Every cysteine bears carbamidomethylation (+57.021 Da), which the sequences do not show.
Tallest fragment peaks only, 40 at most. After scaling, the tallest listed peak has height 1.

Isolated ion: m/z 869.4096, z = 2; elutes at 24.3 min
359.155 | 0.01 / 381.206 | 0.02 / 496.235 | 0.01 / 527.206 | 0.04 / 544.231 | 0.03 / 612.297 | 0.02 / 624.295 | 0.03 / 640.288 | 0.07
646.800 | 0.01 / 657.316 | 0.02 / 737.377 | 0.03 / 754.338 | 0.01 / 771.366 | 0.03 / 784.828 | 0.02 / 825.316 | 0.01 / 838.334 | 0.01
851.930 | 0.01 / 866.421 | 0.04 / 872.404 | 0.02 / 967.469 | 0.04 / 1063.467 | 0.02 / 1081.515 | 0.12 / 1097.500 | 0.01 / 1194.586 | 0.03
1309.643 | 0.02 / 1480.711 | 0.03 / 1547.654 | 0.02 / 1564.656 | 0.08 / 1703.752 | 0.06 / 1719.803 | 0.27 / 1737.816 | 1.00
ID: QETANINTEIQDAYK (0.99)
Mods: none
Share of listed intensity explained: 75%
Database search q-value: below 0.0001
From protein: BSD domain-containing protein (PDIGIT_LOCUS4894, A0A9W4U937)
Stretches of unproven order: Q1-E2, A4-N5, A13-K15
Peak identities:
359.155 | 0.01 (b3) / 381.206 | 0.02 (y3) / 496.235 | 0.01 (y4) / 527.206 | 0.04 (b5-NH3) / 544.231 | 0.03 (b5) / 612.297 | 0.02 (none) / 624.295 | 0.03 (y5) / 640.288 | 0.07 (b6-NH3)
646.800 | 0.01 (none) / 657.316 | 0.02 (b6) / 737.377 | 0.03 (y6) / 754.338 | 0.01 (b7-NH3) / 771.366 | 0.03 (b7) / 784.828 | 0.02 (none) / 825.316 | 0.01 (none) / 838.334 | 0.01 (none)
851.930 | 0.01 (none) / 866.421 | 0.04 (y7) / 872.404 | 0.02 (b8) / 967.469 | 0.04 (y8) / 1063.467 | 0.02 (none) / 1081.515 | 0.12 (y9) / 1097.500 | 0.01 (b10-NH3) / 1194.586 | 0.03 (y10)
1309.643 | 0.02 (none) / 1480.711 | 0.03 (y13) / 1547.654 | 0.02 (none) / 1564.656 | 0.08 (none) / 1703.752 | 0.06 (none) / 1719.803 | 0.27 (none) / 1737.816 | 1.00 (prec)

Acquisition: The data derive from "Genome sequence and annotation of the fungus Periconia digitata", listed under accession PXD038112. The specimen is from Periconia digitata. Sample conditions: strain: Y3 (CNCM I-4278); material: mycelium. The protease here was trypsin. Mass spectrometer used: timsTOF Pro.